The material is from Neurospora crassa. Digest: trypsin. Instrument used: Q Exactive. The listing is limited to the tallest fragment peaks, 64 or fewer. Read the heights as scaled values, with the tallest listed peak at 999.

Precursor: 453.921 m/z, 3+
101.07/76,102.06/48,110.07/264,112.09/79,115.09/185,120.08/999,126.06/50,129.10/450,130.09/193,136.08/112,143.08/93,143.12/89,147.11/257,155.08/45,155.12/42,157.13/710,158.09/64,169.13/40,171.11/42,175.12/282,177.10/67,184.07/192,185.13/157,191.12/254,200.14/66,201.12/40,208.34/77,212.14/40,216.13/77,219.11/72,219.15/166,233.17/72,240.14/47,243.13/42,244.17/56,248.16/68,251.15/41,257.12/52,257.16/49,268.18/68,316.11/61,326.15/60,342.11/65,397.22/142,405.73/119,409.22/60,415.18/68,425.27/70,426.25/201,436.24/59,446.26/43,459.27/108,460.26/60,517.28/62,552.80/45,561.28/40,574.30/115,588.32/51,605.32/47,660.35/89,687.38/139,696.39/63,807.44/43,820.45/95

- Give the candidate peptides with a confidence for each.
  AIAAGGVSKEDLTK
ID confidence: almost certain, 99%
Other candidates: none

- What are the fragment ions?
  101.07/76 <unassigned>,102.06/48 <Imm-E>,110.07/264 <unassigned>,112.09/79 <unassigned>,115.09/185 <unassigned>,120.08/999 <unassigned>,126.06/50 <unassigned>,129.10/450 <y_1-H2O>,130.09/193 <y_1-NH3>,136.08/112 <unassigned>,143.08/93 <unassigned>,143.12/89 <unassigned>,147.11/257 <y_1>,155.08/45 <unassigned>,155.12/42 <unassigned>,157.13/710 <a_2>,158.09/64 <unassigned>,169.13/40 <unassigned>,171.11/42 <unassigned>,175.12/282 <unassigned>,177.10/67 <unassigned>,184.07/192 <unassigned>,185.13/157 <b_2>,191.12/254 <unassigned>,200.14/66 <unassigned>,201.12/40 <unassigned>,208.34/77 <unassigned>,212.14/40 <unassigned>,216.13/77 <unassigned>,219.11/72 <unassigned>,219.15/166 <unassigned>,233.17/72 <unassigned>,240.14/47 <unassigned>,243.13/42 <unassigned>,244.17/56 <unassigned>,248.16/68 <y_2>,251.15/41 <unassigned>,257.12/52 <AAGG internal>,257.16/49 <unassigned>,268.18/68 <unassigned>,316.11/61 <unassigned>,326.15/60 <unassigned>,342.11/65 <unassigned>,397.22/142 <unassigned>,405.73/119 <unassigned>,409.22/60 <unassigned>,415.18/68 <unassigned>,425.27/70 <unassigned>,426.25/201 <unassigned>,436.24/59 <unassigned>,446.26/43 <unassigned>,459.27/108 <unassigned>,460.26/60 <y_8²⁺>,517.28/62 <y_10²⁺>,552.80/45 <y_11²⁺>,561.28/40 <unassigned>,574.30/115 <unassigned>,588.32/51 <y_12²⁺>,605.32/47 <y_5>,660.35/89 <unassigned>,687.38/139 <unassigned>,696.39/63 <unassigned>,807.44/43 <unassigned>,820.45/95 <y_7>

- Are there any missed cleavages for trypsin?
  The missed-cleavage count is 1, with no cut after K9.